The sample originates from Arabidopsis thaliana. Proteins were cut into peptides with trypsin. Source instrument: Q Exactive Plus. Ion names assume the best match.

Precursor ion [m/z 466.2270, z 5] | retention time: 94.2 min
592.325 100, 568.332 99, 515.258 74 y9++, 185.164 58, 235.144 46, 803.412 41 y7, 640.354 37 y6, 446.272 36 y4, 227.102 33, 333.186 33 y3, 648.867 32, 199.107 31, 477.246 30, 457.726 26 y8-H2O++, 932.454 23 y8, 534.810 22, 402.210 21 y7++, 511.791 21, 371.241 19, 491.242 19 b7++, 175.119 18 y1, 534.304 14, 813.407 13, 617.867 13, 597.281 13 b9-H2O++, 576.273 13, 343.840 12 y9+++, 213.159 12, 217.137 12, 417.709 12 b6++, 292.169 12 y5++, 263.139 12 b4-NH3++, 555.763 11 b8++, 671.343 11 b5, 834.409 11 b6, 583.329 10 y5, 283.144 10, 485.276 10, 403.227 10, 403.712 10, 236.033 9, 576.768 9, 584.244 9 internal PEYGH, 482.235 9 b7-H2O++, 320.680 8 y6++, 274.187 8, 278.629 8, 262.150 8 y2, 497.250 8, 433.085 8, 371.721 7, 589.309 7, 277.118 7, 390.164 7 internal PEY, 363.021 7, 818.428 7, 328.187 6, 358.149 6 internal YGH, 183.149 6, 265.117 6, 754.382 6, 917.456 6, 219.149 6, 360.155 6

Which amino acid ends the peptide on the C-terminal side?
That is arginine (R).

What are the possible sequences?
1) RKEQEYFETSPEYGHLASR, probability 99%

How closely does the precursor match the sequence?
Referenced to the computed m/z of 466.2268, the error is +0.3 ppm.

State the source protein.
Phragmoplastin DRP1C (DRP1C, Q8LF21), residues 260 to 278.